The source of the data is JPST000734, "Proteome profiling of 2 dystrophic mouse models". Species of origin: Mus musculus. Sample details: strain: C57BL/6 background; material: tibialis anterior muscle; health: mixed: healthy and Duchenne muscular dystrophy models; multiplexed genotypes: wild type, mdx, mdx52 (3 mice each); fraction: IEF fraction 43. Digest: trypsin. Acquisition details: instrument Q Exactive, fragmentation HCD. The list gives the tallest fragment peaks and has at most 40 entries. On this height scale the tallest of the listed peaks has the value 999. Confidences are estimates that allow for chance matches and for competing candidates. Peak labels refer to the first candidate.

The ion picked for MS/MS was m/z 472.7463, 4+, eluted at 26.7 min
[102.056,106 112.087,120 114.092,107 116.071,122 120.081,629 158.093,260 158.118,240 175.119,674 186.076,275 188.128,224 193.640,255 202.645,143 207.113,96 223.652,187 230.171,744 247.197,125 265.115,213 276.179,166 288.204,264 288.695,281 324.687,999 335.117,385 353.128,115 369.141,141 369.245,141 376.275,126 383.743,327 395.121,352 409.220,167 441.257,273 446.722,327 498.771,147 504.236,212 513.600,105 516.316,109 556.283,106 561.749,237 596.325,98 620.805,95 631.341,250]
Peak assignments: 175.119 [y1 +R], 409.220 [y3 +SF], 383.743 [y4²⁺ +K(tmt)], 441.257 [y5²⁺ +D], 498.771 [y6²⁺ +D], 556.283 [y7²⁺ +D], 620.805 [y8²⁺ +E], 193.640 [b1²⁺ +(tmt)-R], 324.687 [b3²⁺ +FD], 446.722 [b5²⁺ +ED], 504.236 [b6²⁺ +D], 561.749 [b7²⁺ +D], 158.093 [y1-NH3], 516.316 [b2-NH3], 631.341 [b3-NH3], 102.056 [imm E], 112.087 [imm R-NH3], 120.081 [imm F], 230.171 [cleaved tag]
Best hit: (tmt)-RFDEDDDK(tmt)SFR
ID confidence: firm, 99%
PTMs: a TMT 6/10/11-plex tag on the N-terminus and a TMT 6/10/11-plex tag on K8
Chemical formula: C76[13C]8H128N20[15N]2O27
Share of listed intensity explained: 61%
Species: Mus musculus